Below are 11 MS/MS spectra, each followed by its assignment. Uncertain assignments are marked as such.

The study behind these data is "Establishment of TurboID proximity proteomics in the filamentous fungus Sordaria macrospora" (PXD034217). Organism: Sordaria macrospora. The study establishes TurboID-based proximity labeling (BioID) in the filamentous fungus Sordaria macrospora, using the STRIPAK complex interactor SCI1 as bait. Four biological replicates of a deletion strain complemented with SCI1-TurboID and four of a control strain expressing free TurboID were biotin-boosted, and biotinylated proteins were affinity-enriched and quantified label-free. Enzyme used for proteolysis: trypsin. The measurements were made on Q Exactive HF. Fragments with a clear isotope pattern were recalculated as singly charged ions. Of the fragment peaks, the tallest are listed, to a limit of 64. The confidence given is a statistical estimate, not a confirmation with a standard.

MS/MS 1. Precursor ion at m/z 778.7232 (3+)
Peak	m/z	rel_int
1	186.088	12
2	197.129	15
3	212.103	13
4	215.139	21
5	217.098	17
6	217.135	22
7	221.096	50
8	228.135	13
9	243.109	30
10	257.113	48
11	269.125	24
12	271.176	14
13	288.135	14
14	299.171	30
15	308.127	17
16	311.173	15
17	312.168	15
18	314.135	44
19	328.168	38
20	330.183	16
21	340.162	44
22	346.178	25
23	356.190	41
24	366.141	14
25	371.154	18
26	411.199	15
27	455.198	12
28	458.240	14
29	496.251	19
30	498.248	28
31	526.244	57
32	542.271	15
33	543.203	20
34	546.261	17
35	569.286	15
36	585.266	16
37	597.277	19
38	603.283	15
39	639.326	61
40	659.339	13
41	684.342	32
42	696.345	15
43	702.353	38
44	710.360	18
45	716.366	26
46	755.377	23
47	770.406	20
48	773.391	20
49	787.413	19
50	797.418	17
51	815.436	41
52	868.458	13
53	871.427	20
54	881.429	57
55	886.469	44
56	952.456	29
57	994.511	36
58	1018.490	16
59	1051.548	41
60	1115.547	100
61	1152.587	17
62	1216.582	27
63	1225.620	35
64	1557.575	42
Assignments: 526.244 -> PGGGAW internal | 221.096 -> y2 | 886.469 -> b9 | 340.162 -> PGGGA internal | 815.436 -> b8 | 328.168 -> b3-H2O | 1225.620 -> b14 | 243.109 -> GGQ internal | 299.171 -> GQL internal | 716.366 -> b7 | 346.178 -> b3 | 269.125 -> PGGG internal | 215.139 -> b2 | 308.127 -> y3 | 797.418 -> b8-H2O | 197.129 -> b2-H2O | 696.345 -> y6 | 228.135 -> AGV internal | 212.103 -> PGG internal | 868.458 -> b9-H2O | 659.339 -> b6 | 186.088 -> GGA internal | 455.198 -> y4
Sequence: ITMIEAGVAPGGGAWLGGQLFSAM
Match probability: 90%
Could also be: none close
Molecular formula: C105H164N26O30S2 | Precursor mass error: -3.0 ppm | Species: Sordaria macrospora

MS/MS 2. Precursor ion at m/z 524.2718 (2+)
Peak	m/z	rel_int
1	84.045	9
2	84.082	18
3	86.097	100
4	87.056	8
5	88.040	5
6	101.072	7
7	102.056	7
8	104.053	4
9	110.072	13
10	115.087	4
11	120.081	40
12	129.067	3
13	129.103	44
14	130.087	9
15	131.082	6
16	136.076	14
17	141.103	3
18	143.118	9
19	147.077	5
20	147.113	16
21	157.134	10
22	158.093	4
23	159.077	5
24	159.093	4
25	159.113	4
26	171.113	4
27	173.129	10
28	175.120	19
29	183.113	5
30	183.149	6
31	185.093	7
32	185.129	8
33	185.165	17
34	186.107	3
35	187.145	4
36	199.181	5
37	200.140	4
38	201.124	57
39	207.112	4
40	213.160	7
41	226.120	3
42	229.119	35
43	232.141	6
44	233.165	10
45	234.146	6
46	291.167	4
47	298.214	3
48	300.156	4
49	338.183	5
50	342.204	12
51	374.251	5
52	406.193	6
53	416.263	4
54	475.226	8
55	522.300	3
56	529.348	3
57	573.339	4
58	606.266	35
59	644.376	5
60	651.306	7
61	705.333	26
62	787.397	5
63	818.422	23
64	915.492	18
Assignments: 86.097 -> imm(L/I) | 201.124 -> a2 | 606.266 -> y5 | 229.119 -> b2 | 705.333 -> y6 | 818.422 -> y7 | 175.120 -> y1 | 185.165 -> LV-CO internal | 342.204 -> b3 | 84.045 -> imm(E-H2O) | 87.056 -> imm(N) | 475.226 -> y4 | 213.160 -> LV internal | 102.056 -> imm(E) | 232.141 -> y2 | 88.040 -> a1 | 158.093 -> y1-NH3 | 104.053 -> imm(M)
Sequence: DILVMNEGR at M+1
Match probability: 99%
Could also be: none close
Molecular formula: C43H75N13O15S | Species: Sordaria macrospora

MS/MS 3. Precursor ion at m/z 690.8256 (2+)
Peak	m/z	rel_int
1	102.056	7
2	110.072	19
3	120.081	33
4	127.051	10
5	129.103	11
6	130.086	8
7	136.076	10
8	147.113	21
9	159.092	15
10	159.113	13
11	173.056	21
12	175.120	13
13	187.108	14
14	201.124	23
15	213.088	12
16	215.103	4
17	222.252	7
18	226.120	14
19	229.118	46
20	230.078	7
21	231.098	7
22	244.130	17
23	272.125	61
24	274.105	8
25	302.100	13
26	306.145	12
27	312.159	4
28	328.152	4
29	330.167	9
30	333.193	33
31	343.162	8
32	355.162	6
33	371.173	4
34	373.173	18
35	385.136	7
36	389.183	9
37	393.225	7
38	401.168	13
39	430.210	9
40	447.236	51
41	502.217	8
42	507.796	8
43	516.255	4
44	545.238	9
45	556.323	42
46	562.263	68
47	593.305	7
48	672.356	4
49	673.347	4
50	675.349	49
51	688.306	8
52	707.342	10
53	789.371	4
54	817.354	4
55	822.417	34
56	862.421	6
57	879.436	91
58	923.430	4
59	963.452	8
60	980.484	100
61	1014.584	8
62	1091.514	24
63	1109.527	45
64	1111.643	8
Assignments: 980.484 -> y8 | 879.436 -> y7 | 562.263 -> y4 | 272.125 -> b3 | 447.236 -> y3 | 675.349 -> y5 | 229.118 -> VE internal | 1109.527 -> y9 | 822.417 -> y6 | 120.081 -> imm(F) | 333.193 -> y2 | 1091.514 -> y9-H2O | 201.124 -> VE-CO internal | 173.056 -> b2 | 147.113 -> y1 | 373.173 -> a4 | 244.130 -> a3 | 159.092 -> imm(W) | 187.108 -> DV-CO internal | 401.168 -> b4 | 306.145 -> TGF internal | 213.088 -> ET-H2O internal | 129.103 -> y1-H2O | 545.238 -> y4-NH3 | 330.167 -> VET internal | 430.210 -> y3-NH3 | 130.086 -> y1-NH3 | 963.452 -> y8-NH3 | 343.162 -> IDN internal | 502.217 -> b5 | 102.056 -> imm(E) | 231.098 -> ET internal | 230.078 -> DN internal | 312.159 -> VET-H2O internal | 215.103 -> DV internal
Sequence: GDVETGFIDNWK
Match probability: 99%
Could also be: none close
Molecular formula: C62H89N15O21 | Precursor mass error: +0.7 ppm | Species: Sordaria macrospora

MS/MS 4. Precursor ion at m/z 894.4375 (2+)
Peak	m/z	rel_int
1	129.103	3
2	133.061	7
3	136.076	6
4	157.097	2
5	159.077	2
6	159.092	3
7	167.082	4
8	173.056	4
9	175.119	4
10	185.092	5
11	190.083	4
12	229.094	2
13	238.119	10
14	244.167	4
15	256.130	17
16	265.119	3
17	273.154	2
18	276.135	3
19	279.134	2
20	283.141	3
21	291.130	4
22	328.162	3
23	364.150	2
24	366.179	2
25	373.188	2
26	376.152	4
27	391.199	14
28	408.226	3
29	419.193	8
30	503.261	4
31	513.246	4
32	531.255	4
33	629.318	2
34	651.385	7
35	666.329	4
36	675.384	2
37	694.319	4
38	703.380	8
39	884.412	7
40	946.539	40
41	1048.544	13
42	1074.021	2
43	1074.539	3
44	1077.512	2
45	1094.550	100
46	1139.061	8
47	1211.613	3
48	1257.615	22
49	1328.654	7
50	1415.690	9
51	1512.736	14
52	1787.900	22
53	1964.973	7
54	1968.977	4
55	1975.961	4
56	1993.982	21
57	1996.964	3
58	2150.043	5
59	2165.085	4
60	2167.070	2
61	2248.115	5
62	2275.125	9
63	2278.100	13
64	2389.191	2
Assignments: 1094.550 -> y9 | 1257.615 -> y10 | 256.130 -> PSA internal | 1512.736 -> y13 | 238.119 -> PSA-H2O internal | 1415.690 -> y12 | 419.193 -> PSAY internal | 1328.654 -> y11 | 884.412 -> y7 | 136.076 -> imm(Y) | 531.255 -> b6 | 694.319 -> b7 | 666.329 -> a7 | 175.119 -> y1 | 503.261 -> a6 | 513.246 -> b6-H2O | 276.135 -> b3 | 373.188 -> b4
Sequence: AGFPSAYPISTQT[Formyl]YTR
Match probability: 10%
Could also be: AGFPSAYPIS[Formyl]TQTYTR (confidence 10%); AGFPSAYPISTQTYT[Formyl]R (confidence 10%); AGFPSAYPIST[Formyl]QTYTR (confidence 5%)

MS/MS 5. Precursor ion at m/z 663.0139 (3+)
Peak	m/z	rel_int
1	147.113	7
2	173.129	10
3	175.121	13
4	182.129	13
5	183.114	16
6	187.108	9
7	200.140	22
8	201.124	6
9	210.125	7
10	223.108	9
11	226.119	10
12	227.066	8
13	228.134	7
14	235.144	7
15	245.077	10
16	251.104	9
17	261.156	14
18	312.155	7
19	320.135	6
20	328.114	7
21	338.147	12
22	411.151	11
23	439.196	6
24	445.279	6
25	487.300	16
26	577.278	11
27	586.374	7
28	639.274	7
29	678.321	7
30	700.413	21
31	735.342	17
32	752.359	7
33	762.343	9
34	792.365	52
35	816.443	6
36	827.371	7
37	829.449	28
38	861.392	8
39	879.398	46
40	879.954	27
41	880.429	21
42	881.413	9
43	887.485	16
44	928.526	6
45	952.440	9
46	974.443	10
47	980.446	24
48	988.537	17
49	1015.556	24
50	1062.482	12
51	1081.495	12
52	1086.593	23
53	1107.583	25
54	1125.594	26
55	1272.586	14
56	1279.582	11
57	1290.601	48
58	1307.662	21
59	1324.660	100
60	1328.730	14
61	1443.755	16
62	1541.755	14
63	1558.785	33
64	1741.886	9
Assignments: 1558.785 -> y14 | 829.449 -> y7 | 879.954 -> y16²⁺ | 1015.556 -> y9 | 1086.593 -> y10 | 200.140 -> a2 | 700.413 -> y6 | 1443.755 -> y13 | 487.300 -> y4 | 1328.730 -> y12 | 1541.755 -> y14-NH3 | 1741.886 -> y16-NH3 | 147.113 -> y1 | 312.155 -> b3-NH3 | 228.134 -> b2 | 586.374 -> y5 | 210.125 -> b2-H2O | 928.526 -> y8
Sequence: QVTVDDNKASVENVSRPK at M+1
Match probability: 99%
Could also be: none close
Molecular formula: C82H140N26O31 | Species: Sordaria macrospora

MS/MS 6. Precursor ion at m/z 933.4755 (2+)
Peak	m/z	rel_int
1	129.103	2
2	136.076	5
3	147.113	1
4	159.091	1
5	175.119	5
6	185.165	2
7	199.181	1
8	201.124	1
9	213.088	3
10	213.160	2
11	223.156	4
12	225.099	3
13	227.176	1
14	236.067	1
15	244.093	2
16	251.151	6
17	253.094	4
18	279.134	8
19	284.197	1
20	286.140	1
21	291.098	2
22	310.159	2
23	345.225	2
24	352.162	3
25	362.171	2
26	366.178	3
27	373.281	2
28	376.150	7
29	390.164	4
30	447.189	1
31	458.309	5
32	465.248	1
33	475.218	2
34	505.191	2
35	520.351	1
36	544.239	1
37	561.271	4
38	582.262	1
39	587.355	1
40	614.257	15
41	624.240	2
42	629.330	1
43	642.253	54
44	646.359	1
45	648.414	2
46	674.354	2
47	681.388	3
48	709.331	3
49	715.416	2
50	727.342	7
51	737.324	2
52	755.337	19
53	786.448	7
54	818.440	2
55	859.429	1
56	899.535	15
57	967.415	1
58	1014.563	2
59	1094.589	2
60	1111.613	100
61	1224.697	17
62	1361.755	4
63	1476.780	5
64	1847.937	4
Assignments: 1111.613 -> y10 | 642.253 -> b5 | 755.337 -> b6 | 1224.697 -> y11 | 614.257 -> a5 | 899.535 -> y8 | 786.448 -> y7 | 727.342 -> a6 | 251.151 -> HL internal | 175.119 -> y1 | 1476.780 -> y13 | 458.309 -> y4 | 390.164 -> b3 | 253.094 -> DH internal | 1361.755 -> y12 | 223.156 -> HL-CO internal | 225.099 -> DH-CO internal | 352.162 -> VDH internal | 366.178 -> DHL internal | 681.388 -> y12²⁺ | 213.088 -> PD internal | 291.098 -> b2 | 1014.563 -> y9 | 345.225 -> y3 | 715.416 -> y6 | 624.240 -> b5-H2O | 1094.589 -> y10-NH3 | 737.324 -> b6-H2O | 505.191 -> b4 | 362.171 -> a3 | 967.415 -> b8 | 284.197 -> LGI internal | 465.248 -> VDHL internal | 587.355 -> y5
Sequence: [Formyl]-FDVDHLPDLAQELGIR
Match probability: 90%
Could also be: none close
Molecular formula: C83H128N22O27 | Precursor mass error: +2.4 ppm | Species: Sordaria macrospora

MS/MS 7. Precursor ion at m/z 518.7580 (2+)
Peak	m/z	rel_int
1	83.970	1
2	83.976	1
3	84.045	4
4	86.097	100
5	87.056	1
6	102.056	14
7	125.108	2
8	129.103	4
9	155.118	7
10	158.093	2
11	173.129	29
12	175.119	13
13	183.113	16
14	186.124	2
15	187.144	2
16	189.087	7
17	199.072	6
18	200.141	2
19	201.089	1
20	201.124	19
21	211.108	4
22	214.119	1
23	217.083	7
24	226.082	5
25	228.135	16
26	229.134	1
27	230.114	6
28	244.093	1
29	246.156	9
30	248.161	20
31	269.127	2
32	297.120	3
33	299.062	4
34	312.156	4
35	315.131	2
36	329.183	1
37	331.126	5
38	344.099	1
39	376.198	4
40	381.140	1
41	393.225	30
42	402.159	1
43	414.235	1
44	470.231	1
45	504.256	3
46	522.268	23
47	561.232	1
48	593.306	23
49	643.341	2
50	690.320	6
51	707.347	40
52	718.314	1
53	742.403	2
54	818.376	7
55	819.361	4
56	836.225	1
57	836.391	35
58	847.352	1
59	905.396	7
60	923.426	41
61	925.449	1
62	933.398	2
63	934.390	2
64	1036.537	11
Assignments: 86.097 -> imm(L/I) | 923.426 -> y8 | 707.347 -> y6 | 836.391 -> y7 | 393.225 -> y3 | 173.129 -> a2 | 522.268 -> y4 | 593.306 -> y5 | 201.124 -> b2 | 183.113 -> b2-H2O | 102.056 -> imm(E) | 175.119 -> y1 | 246.156 -> y2 | 189.087 -> SE-CO internal | 217.083 -> SE internal | 818.376 -> y7-H2O | 690.320 -> y6-NH3 | 199.072 -> SE-H2O internal | 226.082 -> EN-H2O internal | 331.126 -> SEN internal | 376.198 -> y3-NH3 | 312.156 -> b3-H2O | 819.361 -> y7-NH3 | 84.045 -> imm(E-H2O) | 297.120 -> ENA-H2O internal | 504.256 -> y4-H2O | 158.093 -> y1-NH3 | 315.131 -> ENA internal | 87.056 -> imm(N) | 244.093 -> EN internal | 201.089 -> AE internal
Sequence: LSENAEFAR
Match probability: 99%
Could also be: none close
Molecular formula: C44H69N13O16 | Precursor mass error: +2.8 ppm | Species: Sordaria macrospora

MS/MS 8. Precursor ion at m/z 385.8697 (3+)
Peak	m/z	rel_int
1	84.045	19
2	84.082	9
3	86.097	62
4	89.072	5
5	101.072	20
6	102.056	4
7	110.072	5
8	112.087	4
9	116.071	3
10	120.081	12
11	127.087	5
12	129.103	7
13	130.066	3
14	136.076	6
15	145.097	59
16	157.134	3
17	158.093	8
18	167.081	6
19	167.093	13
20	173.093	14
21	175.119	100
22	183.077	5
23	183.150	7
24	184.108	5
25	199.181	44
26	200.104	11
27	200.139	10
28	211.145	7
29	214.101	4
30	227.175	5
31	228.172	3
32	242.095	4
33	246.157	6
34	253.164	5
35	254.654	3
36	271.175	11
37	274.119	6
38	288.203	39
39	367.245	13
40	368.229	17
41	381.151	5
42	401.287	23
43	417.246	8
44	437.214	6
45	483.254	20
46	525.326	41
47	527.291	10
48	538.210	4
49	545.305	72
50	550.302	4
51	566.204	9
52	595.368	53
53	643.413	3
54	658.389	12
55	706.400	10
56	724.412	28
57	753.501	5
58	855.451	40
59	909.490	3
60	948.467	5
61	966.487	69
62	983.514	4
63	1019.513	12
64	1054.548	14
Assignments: 175.119 -> y1 | 966.487 -> y7-NH3 | 86.097 -> imm(L/I) | 145.097 -> a2 | 595.368 -> y4 | 199.181 -> IL-CO internal | 855.451 -> y6 | 288.203 -> y2 | 724.412 -> y5 | 401.287 -> y3 | 101.072 -> imm(Q) | 483.254 -> y7-H2O²⁺ | 84.045 -> imm(E-H2O) | 1054.548 -> y8 | 173.093 -> b2 | 200.104 -> AQ internal | 271.175 -> y2-NH3 | 706.400 -> y5-H2O | 158.093 -> y1-NH3 | 437.214 -> EH[Carbamidomethyl]I internal | 227.175 -> IL internal | 110.072 -> imm(H) | 102.056 -> imm(E) | 112.087 -> imm(R-NH3) | 550.302 -> EH[Carbamidomethyl]IL internal | 983.514 -> y7
Sequence: TAQMEH[Carbamidomethyl]ILR
Match probability: 75%
Could also be: none close

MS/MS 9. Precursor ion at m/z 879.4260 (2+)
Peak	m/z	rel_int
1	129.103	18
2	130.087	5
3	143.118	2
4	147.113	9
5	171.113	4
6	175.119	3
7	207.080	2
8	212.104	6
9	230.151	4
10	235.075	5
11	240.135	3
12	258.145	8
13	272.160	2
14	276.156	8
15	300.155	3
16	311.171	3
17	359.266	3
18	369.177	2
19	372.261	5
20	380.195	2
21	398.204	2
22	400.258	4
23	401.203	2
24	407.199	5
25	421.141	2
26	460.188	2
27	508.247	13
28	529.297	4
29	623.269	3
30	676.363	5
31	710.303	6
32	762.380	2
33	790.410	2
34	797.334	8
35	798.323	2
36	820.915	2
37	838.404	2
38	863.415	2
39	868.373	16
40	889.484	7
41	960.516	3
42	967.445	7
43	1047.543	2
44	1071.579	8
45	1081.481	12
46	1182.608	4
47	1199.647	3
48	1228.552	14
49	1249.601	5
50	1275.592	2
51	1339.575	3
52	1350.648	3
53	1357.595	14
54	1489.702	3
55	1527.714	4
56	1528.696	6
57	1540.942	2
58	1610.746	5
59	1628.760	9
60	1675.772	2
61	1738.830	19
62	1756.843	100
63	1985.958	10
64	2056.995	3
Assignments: 1756.843 -> precursor | 129.103 -> y1-H2O | 868.373 -> y8 | 1357.595 -> y12 | 1228.552 -> y11 | 508.247 -> y4 | 1081.481 -> y10 | 1628.760 -> y15 | 147.113 -> y1 | 258.145 -> y2-H2O | 797.334 -> y7 | 276.156 -> y2 | 889.484 -> b8 | 967.445 -> y9 | 710.303 -> y6 | 1249.601 -> b12 | 1610.746 -> b15 | 130.087 -> y1-NH3 | 407.199 -> y3 | 372.261 -> a4 | 676.363 -> b6 | 400.258 -> b4 | 1527.714 -> y14 | 529.297 -> b5 | 171.113 -> GI internal | 230.151 -> b2 | 960.516 -> b9 | 300.155 -> GIE internal | 1350.648 -> b13 | 623.269 -> y5 | 1339.575 -> y12-H2O | 401.203 -> TGIE internal | 272.160 -> TGI internal | 790.410 -> b7 | 143.118 -> GI-CO internal | 1047.543 -> b10
Sequence: KTGIEFNVASSDTMEK at M+1
Match probability: 99%
Could also be: none close
Molecular formula: C74H121N19O28S | Species: Sordaria macrospora

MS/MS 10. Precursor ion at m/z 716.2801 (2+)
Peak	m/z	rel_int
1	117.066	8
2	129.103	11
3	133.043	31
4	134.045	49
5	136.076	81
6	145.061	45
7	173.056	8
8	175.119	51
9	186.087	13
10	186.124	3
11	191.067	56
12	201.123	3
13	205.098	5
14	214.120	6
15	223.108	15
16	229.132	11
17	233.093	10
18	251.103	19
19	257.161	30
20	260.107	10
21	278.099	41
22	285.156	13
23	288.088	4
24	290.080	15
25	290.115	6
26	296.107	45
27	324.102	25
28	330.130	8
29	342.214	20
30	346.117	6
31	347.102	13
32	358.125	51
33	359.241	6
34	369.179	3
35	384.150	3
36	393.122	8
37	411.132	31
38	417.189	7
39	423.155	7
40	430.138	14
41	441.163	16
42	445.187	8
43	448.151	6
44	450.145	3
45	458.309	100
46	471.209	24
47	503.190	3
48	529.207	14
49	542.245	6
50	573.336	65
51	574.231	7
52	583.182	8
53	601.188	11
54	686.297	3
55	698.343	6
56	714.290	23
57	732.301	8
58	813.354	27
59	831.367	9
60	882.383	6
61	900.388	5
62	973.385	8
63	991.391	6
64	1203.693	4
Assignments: 136.076 -> imm(Y) | 191.067 -> y2 | 134.045 -> y1 | 278.099 -> y3 | 411.132 -> C[Carbamidomethyl]YS internal | 133.043 -> imm(C(cam)) | 257.161 -> a4 | 813.354 -> b9-H2O | 714.290 -> b8-H2O | 441.163 -> y4 | 186.087 -> b3 | 285.156 -> b4 | 347.102 -> C[Carbamidomethyl]EG internal | 601.188 -> y5 | 831.367 -> b9 | 393.122 -> C[Carbamidomethyl]YS-H2O internal | 732.301 -> b8 | 173.056 -> y2-H2O | 973.385 -> b10-H2O | 583.182 -> y5-H2O | 445.187 -> b5 | 417.189 -> a5 | 574.231 -> b6 | 423.155 -> y4-H2O | 991.391 -> b10 | 214.120 -> GGV internal | 448.151 -> C[Carbamidomethyl]EGT internal
Sequence: AGGVC[Carbamidomethyl]EGTVC[Carbamidomethyl]YSGD
Match probability: 99%
Could also be: none close
Molecular formula: C56H86N16O24S2 | Precursor mass error: +1.0 ppm | Species: Sordaria macrospora

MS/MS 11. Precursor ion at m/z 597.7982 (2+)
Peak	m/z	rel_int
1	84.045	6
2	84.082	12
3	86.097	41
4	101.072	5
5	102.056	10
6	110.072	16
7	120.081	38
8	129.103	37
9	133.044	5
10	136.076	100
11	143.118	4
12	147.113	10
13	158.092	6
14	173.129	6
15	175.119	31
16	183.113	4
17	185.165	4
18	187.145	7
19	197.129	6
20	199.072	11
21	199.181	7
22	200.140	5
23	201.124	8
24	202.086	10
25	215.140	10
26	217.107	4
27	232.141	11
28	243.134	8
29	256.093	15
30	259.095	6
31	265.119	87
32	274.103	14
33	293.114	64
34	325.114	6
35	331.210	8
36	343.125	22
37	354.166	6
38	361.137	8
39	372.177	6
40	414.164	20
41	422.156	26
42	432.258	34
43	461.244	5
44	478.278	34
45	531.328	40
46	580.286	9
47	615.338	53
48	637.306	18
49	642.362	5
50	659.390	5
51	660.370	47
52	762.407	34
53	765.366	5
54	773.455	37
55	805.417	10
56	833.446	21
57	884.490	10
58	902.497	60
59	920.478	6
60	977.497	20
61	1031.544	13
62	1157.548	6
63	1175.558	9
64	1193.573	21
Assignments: 136.076 -> imm(Y) | 265.119 -> a2 | 293.114 -> b2 | 902.497 -> y8 | 660.370 -> y6 | 86.097 -> imm(L/I) | 531.328 -> y5 | 773.455 -> y7 | 432.258 -> y4 | 175.119 -> y1 | 422.156 -> b3 | 1031.544 -> y9 | 232.141 -> y2 | 102.056 -> imm(E) | 884.490 -> y8-H2O | 215.140 -> EL-CO internal | 243.134 -> EL internal | 331.210 -> y3 | 201.124 -> VT internal | 84.045 -> imm(E-H2O) | 354.166 -> EEL-H2O internal | 173.129 -> VT-CO internal | 259.095 -> EE internal | 372.177 -> EEL internal | 158.092 -> y1-NH3 | 642.362 -> y6-H2O | 183.113 -> VT-H2O internal
Sequence: YEELQ[Deamidated]VTVGR
Match probability: 99%
Could also be: none close
Molecular formula: C52H83N13O19 | Precursor mass error: -9.2 ppm | Species: Homo sapiens